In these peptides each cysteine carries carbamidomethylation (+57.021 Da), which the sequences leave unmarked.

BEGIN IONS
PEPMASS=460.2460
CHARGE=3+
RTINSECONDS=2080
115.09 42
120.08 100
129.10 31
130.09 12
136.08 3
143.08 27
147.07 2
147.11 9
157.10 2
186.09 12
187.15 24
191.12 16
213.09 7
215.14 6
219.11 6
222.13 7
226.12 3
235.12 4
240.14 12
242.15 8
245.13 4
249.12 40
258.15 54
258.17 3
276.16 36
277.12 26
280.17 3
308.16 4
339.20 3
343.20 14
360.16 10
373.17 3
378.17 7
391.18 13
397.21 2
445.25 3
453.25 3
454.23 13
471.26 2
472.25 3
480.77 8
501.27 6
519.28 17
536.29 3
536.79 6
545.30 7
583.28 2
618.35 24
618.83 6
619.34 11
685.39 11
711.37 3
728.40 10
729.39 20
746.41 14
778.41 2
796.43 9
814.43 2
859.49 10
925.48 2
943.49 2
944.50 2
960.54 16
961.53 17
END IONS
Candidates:
#1 AAFETLQVKDEK, 99%
PTMs: none
Bonds covered: 10 of 11
Protein: Dynein regulatory complex subunit 2 (CCDC65, Q8IXS2)
Taxon: Homo sapiens
Observed mass: 1377.716 Da
Annotated peaks: 147.11: y1, 276.16: y2, 391.18: y3, 519.28: y4, 618.35: y5, 746.41: y6, 859.49: y7, 960.54: y8, 480.77: y8^2, 545.30: y9^2, 618.83: y10^2, 143.08: b2, 129.10: y1-18, 130.09: y1-17, 258.15: y2-18, 373.17: y3-18, 501.27: y4-18, 728.40: y6-18, 729.39: y6-17, 536.29: y9-18^2, 115.09: a2, 187.15: internal TL-28, 191.12: internal AF-28, 215.14: internal TL, 219.11: internal AF, 242.15: internal LQ, 249.12: internal FE-28, 277.12: internal FE, 343.20: internal TLQ, 360.16: internal FET-18, 378.17: internal FET, 471.26: internal QVKD, 120.08: immonium F

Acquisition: The sample was sourced from Homo sapiens. Protease for the digest: trypsin. The experiment used HCD for fragmentation.